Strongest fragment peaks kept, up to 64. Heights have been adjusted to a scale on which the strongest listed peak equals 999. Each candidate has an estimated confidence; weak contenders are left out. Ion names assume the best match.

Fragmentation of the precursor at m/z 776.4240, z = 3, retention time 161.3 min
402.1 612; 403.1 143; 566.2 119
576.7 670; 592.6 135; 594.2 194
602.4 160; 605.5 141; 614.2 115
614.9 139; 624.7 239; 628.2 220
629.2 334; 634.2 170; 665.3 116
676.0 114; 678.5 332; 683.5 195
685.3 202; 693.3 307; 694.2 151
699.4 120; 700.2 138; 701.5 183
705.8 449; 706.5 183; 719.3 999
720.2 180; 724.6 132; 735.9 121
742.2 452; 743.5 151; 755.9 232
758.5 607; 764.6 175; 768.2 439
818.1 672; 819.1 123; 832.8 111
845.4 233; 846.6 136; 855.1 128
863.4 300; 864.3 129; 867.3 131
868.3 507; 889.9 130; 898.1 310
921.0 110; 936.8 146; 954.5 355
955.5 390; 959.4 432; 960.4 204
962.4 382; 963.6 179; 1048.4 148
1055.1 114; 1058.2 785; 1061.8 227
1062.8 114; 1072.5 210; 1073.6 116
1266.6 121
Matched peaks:
| m/z | ion |
|---|---|
| 402.1 | y4 |
| 602.4 | y6 |
| 701.5 | y7 |
| 758.5 | y8 |
| 845.4 | y9 |
| 959.4 | y10 |
| 1072.5 | y11 |
| 605.5 | y12++ |
| 1266.6 | y13 |
| 634.2 | y13++ |
| 683.5 | y14++ |
| 768.2 | y16++ |
| 818.1 | y17++ |
| 867.3 | y18++ |
| 1058.2 | y21++ |
| 705.8 | y21+++ |
| 594.2 | b5 |
| 693.3 | b6 |
| 962.4 | b9 |
| 628.2 | b12++ |
| 685.3 | b13++ |
| 742.2 | b14++ |
| 963.6 | b19++ |
| 676.0 | b13-H2O++ |
| 898.1 | b18-H2O++ |
| 954.5 | b19-H2O++ |
| 566.2 | a5 |
| 665.3 | a6 |
| 863.4 | b8 or b17++ |
| 403.1 | y4 isotope |
| 694.2 | b6 isotope |
| 846.6 | y9 isotope |
| 960.4 | y10 isotope |
| 1073.6 | y11 isotope |
Matches:
#1 LVDEHVVAVVGHLNSGVSIPASK, probability 0.99
PTMs: none
Calculated mass: 2326.2645 Da
Error: -6.1 ppm
Intensity explained: 58%
Backbone bonds with an ion: 14 of 22
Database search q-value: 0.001
Observed mass: 2326.250 Da

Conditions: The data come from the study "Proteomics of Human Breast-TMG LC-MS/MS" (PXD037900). Recorded for this sample: organism: Homo sapiens; material: decellularized breast tissue extracellular matrix; method: nanoLC-MS/MS, LTQ-Orbitrap Elite. Proteolysis: trypsin. Fragmentation was carried out by CID. MS2 resolution: low (0.5 m/z tolerance).